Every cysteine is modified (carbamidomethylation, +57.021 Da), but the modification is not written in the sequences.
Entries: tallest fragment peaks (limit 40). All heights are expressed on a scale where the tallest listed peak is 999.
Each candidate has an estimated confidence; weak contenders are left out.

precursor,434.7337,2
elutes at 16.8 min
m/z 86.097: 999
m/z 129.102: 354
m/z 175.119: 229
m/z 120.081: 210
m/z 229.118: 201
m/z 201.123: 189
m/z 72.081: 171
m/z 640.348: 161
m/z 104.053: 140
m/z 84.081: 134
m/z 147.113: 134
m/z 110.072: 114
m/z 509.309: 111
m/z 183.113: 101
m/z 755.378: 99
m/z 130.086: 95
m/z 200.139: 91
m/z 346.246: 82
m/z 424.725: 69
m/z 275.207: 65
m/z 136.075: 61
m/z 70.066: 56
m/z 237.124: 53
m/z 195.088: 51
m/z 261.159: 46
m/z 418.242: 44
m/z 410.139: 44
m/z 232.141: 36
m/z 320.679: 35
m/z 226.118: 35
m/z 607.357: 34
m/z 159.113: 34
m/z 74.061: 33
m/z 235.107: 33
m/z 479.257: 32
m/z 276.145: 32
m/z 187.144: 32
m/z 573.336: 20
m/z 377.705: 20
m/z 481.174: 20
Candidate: LDMYAKK 0.99
Mods: none
Elemental formula: C39H65N9O11S
Calculated monoisotopic mass: 867.4524 Da
Backbone bonds with an ion: 6 of 6
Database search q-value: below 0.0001
Protein match: Beta-ureidopropionase (100114526, A0A7M7G229)
Neutral mass: 867.453 Da
Order not fixed by the main ion series: none
Ions assigned: 86.097 -> L/I immonium, 129.102 -> y1-H2O, 229.118 -> b2, 201.123 -> a2, 640.348 -> y5, 104.053 -> M immonium, 84.081 -> K-NH3 immonium, 147.113 -> y1, 509.309 -> y4, 755.378 -> y6, 130.086 -> y1-NH3, 200.139 -> internal AK, 346.246 -> y3, 275.207 -> y2, 136.075 -> Y immonium, 410.139 -> internal DMY, 320.679 -> y5++, 235.107 -> internal YA, 481.174 -> internal DMYA

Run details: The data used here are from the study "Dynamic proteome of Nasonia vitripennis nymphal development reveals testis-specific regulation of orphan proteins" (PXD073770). Source species: Nasonia vitripennis. Digest: trypsin. The peptides were measured on Q Exactive HF.